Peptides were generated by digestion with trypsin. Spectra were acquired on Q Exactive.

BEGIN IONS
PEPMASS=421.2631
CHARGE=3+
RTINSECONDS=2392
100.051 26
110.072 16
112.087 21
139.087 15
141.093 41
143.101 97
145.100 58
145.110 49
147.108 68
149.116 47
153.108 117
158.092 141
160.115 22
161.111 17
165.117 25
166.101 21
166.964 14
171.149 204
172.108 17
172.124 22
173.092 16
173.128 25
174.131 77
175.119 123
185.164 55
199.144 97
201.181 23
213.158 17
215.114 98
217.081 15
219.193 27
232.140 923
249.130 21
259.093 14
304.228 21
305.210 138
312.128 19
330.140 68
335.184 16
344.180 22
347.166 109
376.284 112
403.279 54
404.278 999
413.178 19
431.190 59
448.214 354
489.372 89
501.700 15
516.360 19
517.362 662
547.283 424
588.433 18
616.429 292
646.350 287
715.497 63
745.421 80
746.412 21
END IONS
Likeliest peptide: (itraq8)-VLVVVTDGR - firm, 99%
Molecular formula: C49[13C]7H100N15[15N]O16; Precursor mass error: -2.7 ppm; Cleavages seen: 8 of 8; Observed mass: 1260.767 Da
Interpreted peaks:
- 112.087: R-NH3 immonium
- 158.092: y1-NH3
- 171.149: int VV-CO
- 175.119: y1
- 185.164: int LV-CO
- 199.144: int VV
- 213.158: int LV
- 215.114: y2-NH3
- 217.081: int TD
- 232.140: y2
- 305.210: cleaved tag
- 330.140: y3-NH3
- 347.166: y3
- 376.284: a1
- 404.278: b1
- 431.190: y4-NH3
- 448.214: y4
- 489.372: a2
- 517.362: b2
- 547.283: y5
- 588.433: a3
- 616.429: b3
- 646.350: y6
- 715.497: b4
- 745.421: y7